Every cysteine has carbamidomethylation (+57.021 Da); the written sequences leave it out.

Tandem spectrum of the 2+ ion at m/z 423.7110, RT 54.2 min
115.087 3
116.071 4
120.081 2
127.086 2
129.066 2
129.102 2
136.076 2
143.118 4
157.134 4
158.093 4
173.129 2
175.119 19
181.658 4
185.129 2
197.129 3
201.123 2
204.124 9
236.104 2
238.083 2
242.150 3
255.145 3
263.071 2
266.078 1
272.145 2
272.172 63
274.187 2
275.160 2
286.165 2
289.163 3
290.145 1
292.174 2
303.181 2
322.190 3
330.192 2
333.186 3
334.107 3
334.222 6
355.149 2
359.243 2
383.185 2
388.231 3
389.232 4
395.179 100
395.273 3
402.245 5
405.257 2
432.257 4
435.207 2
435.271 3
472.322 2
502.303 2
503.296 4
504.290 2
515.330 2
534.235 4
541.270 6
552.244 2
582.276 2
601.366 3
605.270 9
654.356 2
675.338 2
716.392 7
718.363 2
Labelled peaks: 129.066: b2; 158.093: y1-NH3; 175.119: y1; 242.150: b3; 255.145: y2-NH3; 272.172: y2; 334.107: internal-AM[Oxidation]D; 534.235: y4; 541.270: y5-CH4SO; 605.270: y5; 654.356: y6-CH4SO; 718.363: y6
Rank 1: GALAM[Oxidation]DPR 99%
Mods: oxidation on M5
Elemental formula: C34H59N11O12S
Intensity explained: 33%
Measured neutral mass: 845.407 Da
Order taken from the database: G1-A2, M5-D6
Probably mixed in: MDEILAR, 2+, precursor 424.22. Ions: 359.243: y3; 472.322: y4; 601.366: y5; 716.392: y6

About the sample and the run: Taxon: Mycobacterium tuberculosis H37Rv. The protein sample was treated with trypsin for digestion. The instrument in this experiment was Orbitrap Eclipse.